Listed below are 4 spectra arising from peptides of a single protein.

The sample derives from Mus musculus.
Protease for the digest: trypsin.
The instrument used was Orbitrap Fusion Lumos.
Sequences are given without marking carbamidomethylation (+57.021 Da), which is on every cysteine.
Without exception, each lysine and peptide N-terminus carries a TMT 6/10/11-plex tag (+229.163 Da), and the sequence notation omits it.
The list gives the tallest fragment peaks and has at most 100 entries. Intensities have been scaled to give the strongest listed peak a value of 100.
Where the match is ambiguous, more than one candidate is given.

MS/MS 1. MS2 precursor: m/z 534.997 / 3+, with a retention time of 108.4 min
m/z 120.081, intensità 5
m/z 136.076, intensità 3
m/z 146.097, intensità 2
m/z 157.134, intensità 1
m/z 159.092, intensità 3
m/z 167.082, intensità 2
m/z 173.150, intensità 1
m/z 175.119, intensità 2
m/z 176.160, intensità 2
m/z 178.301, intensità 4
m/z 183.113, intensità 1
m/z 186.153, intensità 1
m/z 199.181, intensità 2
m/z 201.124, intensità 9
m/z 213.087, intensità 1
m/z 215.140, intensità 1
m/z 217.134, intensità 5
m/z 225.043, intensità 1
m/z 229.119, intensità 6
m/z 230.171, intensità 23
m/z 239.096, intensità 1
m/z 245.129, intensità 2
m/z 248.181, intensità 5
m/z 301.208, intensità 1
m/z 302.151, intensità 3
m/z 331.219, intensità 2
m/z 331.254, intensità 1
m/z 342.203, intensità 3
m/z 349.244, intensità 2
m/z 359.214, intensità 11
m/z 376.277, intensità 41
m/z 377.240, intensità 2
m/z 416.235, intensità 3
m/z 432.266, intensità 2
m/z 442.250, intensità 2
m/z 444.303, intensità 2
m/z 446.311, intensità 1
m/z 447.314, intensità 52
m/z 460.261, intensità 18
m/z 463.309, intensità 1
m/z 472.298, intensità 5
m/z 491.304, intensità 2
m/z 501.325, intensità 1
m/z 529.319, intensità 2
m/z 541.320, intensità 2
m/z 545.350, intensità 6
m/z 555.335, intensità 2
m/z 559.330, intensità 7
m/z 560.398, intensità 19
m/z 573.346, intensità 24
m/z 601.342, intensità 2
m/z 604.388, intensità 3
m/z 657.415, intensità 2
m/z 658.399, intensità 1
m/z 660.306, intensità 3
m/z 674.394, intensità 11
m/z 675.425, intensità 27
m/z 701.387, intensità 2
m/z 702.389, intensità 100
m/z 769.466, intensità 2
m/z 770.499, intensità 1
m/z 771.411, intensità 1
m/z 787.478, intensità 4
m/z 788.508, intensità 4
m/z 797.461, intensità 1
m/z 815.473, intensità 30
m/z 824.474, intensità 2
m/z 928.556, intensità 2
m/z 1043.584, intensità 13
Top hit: ETIEIIDLAK [very strong]
Fragment matches: 376.277 = y1 +K, 447.314 = y2 +A, 560.398 = y3 +L, 675.425 = y4 +D, 788.508 = y5 +I, 359.214 = b1 +E, 460.261 = b2 +T, 573.346 = b3 +I, 702.389 = b4 +E, 815.473 = b5 +I, 928.556 = b6 +I, 1043.584 = b7 +D, 657.415 = y4-H2O, 658.399 = y4-NH3, 770.499 = y5-H2O, 442.250 = b2-H2O, 555.335 = b3-H2O, 797.461 = b5-H2O, 331.219 = a1, 432.266 = a2, 545.350 = a3, 674.394 = a4, 787.478 = a5, 529.319 = precursor-NH3+++, 201.124 = internal-ID-CO, 215.140 = internal-TI, 229.119 = internal-ID, 342.203 = internal-IID, 230.171 = tag ion

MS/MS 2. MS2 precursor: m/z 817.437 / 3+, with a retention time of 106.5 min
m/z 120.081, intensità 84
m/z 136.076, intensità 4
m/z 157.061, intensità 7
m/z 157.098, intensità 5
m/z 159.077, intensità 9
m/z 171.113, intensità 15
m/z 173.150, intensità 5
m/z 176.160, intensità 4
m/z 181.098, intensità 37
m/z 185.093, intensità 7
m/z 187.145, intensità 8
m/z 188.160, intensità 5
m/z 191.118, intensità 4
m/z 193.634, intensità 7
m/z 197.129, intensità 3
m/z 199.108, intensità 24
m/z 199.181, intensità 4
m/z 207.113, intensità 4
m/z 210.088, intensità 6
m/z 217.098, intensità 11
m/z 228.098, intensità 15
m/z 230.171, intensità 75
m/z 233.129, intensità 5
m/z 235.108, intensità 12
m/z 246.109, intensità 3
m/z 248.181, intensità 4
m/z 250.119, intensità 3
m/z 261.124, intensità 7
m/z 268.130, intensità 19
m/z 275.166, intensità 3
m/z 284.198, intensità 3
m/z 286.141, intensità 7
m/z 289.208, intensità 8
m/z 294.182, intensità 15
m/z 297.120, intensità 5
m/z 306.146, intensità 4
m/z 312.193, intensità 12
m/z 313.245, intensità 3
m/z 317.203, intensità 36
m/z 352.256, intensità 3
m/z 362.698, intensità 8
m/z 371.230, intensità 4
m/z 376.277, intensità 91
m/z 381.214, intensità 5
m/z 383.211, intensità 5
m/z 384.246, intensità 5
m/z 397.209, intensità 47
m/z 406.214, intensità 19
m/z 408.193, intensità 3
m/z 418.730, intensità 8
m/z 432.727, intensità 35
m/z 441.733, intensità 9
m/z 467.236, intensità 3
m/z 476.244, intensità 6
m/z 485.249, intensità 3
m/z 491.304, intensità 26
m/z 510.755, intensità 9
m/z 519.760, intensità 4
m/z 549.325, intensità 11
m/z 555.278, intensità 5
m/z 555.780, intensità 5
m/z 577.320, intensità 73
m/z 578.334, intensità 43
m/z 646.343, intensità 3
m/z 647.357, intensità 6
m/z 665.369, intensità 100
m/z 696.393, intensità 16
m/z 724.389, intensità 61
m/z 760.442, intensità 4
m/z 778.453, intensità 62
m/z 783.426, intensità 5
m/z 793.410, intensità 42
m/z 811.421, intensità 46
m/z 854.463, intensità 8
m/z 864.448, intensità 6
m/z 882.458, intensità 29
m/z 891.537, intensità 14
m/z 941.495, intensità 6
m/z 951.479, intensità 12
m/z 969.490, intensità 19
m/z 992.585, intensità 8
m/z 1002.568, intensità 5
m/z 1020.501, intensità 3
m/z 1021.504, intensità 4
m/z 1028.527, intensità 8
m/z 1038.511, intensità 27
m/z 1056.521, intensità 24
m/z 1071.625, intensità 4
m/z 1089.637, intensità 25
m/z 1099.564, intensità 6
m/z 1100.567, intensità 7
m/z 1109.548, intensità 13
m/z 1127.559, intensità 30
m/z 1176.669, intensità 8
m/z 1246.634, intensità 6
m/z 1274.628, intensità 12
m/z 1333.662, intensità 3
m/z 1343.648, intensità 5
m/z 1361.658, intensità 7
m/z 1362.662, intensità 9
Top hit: SPYFSASSAFSPTILSSDK [very strong]
Fragment matches: 376.277 = y1 +K, 491.304 = y2 +D, 578.334 = y3 +S, 665.369 = y4 +S, 778.453 = y5 +L, 891.537 = y6 +I, 992.585 = y7 +T, 1089.637 = y8 +P, 1176.669 = y9 +S, 317.203 = b1 +S, 577.320 = b3 +PY, 724.389 = b4 +F, 811.421 = b5 +S, 882.458 = b6 +A, 969.490 = b7 +S, 1056.521 = b8 +S, 1127.559 = b9 +A, 1274.628 = b10 +F, 1361.658 = b11 +S, 647.357 = y4-H2O, 760.442 = y5-H2O, 381.214 = y5-NH3++, 1071.625 = y8-H2O, 793.410 = b5-H2O, 864.448 = b6-H2O, 951.479 = b7-H2O, 1038.511 = b8-H2O, 1109.548 = b9-H2O, 1343.648 = b11-H2O, 289.208 = a1, 549.325 = a3, 696.393 = a4, 783.426 = a5, 854.463 = a6, 941.495 = a7, 1028.527 = a8, 1099.564 = a9, 1246.634 = a10, 1333.662 = a11, 157.098 = internal-SP-CO, 159.077 = internal-SA, 171.113 = internal-PT-CO, 181.098 = internal-PT-H2O, 185.093 = internal-SP, 199.108 = internal-PT, 207.113 = internal-FS-CO, 217.098 = internal-FS-H2O, 228.098 = internal-SAS-H2O, 233.129 = internal-PY-CO, 235.108 = internal-FS, 246.109 = internal-SAS, 261.124 = internal-PY, 268.130 = internal-SPT-H2O, 286.141 = internal-SPT, 294.182 = internal-PTI-H2O, 306.146 = internal-FSA, 312.193 = internal-PTI, 408.193 = internal-PYF, 120.081 = imm(F), 136.076 = imm(Y), 230.171 = tag ion, 1100.567 = a9 M+1, 1362.662 = b11 M+1

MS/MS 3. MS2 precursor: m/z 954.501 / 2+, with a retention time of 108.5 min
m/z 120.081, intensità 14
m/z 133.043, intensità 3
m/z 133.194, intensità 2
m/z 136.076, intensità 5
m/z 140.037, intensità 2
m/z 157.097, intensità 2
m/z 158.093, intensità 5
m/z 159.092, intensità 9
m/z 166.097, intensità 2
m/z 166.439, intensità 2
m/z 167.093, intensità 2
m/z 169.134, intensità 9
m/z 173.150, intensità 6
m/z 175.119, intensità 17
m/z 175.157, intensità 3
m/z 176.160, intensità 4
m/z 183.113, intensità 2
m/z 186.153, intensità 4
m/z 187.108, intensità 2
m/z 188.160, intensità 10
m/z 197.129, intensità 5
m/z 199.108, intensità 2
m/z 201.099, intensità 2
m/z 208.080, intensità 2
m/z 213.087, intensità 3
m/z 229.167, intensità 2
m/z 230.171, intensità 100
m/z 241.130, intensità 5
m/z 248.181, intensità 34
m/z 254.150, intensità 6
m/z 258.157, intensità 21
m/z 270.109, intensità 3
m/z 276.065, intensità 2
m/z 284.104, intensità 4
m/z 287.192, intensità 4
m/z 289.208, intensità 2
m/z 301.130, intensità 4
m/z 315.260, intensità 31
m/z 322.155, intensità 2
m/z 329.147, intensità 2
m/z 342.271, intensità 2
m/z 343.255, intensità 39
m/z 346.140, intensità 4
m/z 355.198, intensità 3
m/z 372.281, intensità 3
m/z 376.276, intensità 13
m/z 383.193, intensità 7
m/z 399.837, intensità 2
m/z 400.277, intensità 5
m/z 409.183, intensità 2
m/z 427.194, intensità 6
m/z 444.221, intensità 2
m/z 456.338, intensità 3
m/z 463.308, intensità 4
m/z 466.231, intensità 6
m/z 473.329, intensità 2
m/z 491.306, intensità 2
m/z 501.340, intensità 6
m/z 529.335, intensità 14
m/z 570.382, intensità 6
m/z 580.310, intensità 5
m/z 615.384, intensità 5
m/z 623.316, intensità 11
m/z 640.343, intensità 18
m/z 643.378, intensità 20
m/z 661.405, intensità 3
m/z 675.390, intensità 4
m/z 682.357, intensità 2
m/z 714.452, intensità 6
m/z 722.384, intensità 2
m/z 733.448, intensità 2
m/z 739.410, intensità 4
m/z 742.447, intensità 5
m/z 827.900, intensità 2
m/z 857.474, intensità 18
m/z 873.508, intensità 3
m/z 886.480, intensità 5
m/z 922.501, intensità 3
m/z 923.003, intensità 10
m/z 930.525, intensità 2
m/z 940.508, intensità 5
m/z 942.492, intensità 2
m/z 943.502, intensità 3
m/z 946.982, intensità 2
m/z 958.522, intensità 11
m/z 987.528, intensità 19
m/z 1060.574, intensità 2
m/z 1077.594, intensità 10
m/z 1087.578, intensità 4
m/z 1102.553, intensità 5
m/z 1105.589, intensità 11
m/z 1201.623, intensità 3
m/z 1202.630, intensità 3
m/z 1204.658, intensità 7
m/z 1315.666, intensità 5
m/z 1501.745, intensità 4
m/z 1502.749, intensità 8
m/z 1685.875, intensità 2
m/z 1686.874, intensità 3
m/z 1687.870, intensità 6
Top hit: LWNVDTFVPVGEM(+15.99)R [very strong]
Fragment matches: 175.119 = y1 +R, 322.155 = y2 +M(+15.99), 343.255 = b1 +L, 529.335 = b2 +W, 643.378 = b3 +N, 742.447 = b4 +V, 857.474 = b5 +D, 958.522 = b6 +T, 1105.589 = b7 +F, 1204.658 = b8 +V, 158.093 = y1-NH3, 258.157 = y2-CH4SO, 444.221 = y4-CH4SO, 640.343 = y6-CH4SO, 739.410 = y7-CH4SO, 886.480 = y8-CH4SO, 987.528 = y9-CH4SO, 1102.553 = y10-CH4SO, 1201.623 = y11-CH4SO, 1315.666 = y12-CH4SO, 1501.745 = y13-CH4SO, 940.508 = b6-H2O, 1087.578 = b7-H2O, 315.260 = a1, 501.340 = a2, 615.384 = a3, 714.452 = a4, 930.525 = a6, 1077.594 = a7, 922.501 = precursor-CH4SO++, 254.150 = internal-PVG, 329.147 = internal-NVD, 383.193 = internal-PVGE, 120.081 = imm(F), 159.092 = imm(W), 230.171 = tag ion, 1202.630 = y11-CH4SO M+1

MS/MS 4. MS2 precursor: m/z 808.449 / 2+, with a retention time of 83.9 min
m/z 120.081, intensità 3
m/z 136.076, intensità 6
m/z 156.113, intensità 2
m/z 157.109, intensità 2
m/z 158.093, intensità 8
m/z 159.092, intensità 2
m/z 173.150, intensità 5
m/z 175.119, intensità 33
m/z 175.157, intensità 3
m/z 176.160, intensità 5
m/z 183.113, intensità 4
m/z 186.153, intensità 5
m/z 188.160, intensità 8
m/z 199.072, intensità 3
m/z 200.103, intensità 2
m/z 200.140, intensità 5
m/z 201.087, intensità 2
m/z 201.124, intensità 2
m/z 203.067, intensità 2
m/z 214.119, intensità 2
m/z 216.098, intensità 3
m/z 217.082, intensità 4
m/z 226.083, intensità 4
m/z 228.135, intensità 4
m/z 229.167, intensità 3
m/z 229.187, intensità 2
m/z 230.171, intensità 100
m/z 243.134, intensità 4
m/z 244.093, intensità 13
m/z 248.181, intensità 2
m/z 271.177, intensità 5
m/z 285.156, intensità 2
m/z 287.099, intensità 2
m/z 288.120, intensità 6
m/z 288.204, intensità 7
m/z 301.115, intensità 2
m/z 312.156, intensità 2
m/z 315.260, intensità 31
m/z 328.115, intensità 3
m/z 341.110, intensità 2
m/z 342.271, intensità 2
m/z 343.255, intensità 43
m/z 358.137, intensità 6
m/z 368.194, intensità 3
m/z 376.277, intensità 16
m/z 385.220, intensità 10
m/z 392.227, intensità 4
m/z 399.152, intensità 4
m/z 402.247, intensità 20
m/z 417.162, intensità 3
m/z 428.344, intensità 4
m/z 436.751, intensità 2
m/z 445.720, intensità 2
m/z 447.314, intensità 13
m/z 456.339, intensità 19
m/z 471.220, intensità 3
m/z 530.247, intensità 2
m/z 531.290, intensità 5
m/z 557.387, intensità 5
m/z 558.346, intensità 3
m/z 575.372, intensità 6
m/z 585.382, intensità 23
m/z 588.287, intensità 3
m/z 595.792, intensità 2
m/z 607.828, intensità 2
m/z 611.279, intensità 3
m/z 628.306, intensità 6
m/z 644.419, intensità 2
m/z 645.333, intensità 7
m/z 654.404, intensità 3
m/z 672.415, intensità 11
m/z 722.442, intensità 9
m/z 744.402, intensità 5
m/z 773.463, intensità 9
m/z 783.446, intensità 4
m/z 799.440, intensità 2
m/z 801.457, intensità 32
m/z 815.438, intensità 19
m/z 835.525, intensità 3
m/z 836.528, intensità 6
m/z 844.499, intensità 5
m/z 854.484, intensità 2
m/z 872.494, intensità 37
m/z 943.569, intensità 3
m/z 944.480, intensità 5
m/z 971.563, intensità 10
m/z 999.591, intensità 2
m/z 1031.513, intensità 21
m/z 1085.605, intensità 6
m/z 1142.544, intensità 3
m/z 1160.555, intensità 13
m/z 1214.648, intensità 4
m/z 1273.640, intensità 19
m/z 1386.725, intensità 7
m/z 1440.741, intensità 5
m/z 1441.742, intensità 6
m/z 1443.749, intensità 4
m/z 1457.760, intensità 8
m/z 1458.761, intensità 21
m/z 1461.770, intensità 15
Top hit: LLESEAVNENLR [very strong]
Fragment matches: 175.119 = y1 +R, 288.204 = y2 +L, 402.247 = y3 +N, 531.290 = y4 +E, 645.333 = y5 +N, 744.402 = y6 +V, 815.438 = y7 +A, 944.480 = y8 +E, 1031.513 = y9 +S, 1160.555 = y10 +E, 1273.640 = y11 +L, 343.255 = b1 +L, 456.339 = b2 +L, 585.382 = b3 +E, 672.415 = b4 +S, 801.457 = b5 +E, 872.494 = b6 +A, 971.563 = b7 +V, 1085.605 = b8 +N, 1214.648 = b9 +E, 157.109 = y1-H2O, 158.093 = y1-NH3, 271.177 = y2-NH3, 385.220 = y3-NH3, 628.306 = y5-NH3, 1142.544 = y10-H2O, 654.404 = b4-H2O, 783.446 = b5-H2O, 854.484 = b6-H2O, 315.260 = a1, 428.344 = a2, 557.387 = a3, 644.419 = a4, 773.463 = a5, 844.499 = a6, 943.569 = a7, 799.440 = precursor-H2O++, 199.072 = internal-ES-H2O, 200.140 = internal-NL-CO, 201.087 = internal-EA, 214.119 = internal-VN, 216.098 = internal-NE-CO, 217.082 = internal-ES, 226.083 = internal-NE-H2O, 228.135 = internal-NL, 243.134 = internal-LE, 244.093 = internal-NE, 285.156 = internal-AVN, 288.120 = internal-SEA, 358.137 = internal-NEN, 417.162 = internal-ESEA, 471.220 = internal-NENL, 230.171 = tag ion

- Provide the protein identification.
  Kinesin-like protein KIF21A (Kif21a, Q9QXL2).